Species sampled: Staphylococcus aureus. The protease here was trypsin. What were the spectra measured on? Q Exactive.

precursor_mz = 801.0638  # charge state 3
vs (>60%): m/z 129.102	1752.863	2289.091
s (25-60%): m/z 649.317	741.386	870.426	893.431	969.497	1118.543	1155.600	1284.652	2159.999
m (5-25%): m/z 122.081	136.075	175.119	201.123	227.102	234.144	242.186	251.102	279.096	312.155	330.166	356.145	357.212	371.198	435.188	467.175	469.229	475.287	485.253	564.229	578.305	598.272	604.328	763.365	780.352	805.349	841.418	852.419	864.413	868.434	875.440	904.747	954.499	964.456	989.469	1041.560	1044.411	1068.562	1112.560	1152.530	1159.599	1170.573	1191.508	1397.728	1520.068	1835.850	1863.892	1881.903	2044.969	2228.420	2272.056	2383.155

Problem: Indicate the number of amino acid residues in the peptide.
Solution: Length: 20 residues.

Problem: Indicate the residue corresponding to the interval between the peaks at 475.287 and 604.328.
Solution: Measured gap 129.041 versus residue mass 129.043: a match to glutamate (E).

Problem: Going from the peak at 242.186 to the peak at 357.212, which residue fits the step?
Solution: Gap: 115.026 | Match: aspartate (D) | Residue mass: 115.027

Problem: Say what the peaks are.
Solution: 129.102 (y1-H2O), 136.075 (Y immonium), 227.102 (internal EP), 234.144 (y2), 242.186 (b2), 251.102 (internal DY-CO), 279.096 (internal DY), 312.155 (internal LES-H2O), 330.166 (internal LES), 356.145 (internal EPE), 357.212 (b3), 371.198 (y6 2+), 469.229 (internal PEEL), 475.287 (y4), 485.253 (y8 2+), 578.305 (y10 2+), 598.272 (internal PEELE), 604.328 (y5), 649.317 (b5), 741.386 (y6), 763.365 (y19 3+), 852.419 (y7-H2O), 870.426 (y7), 969.497 (y8), 1068.562 (y9), 1155.600 (y10), 1284.652 (y11), 1397.728 (y12), 1752.863 (y15), 1863.892 (y16-H2O), 1881.903 (y16), 2044.969 (y17), 2159.999 (y18)

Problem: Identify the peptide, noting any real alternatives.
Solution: LKDYEPEELESVVEHEIQSK
Certainty: secure, 99%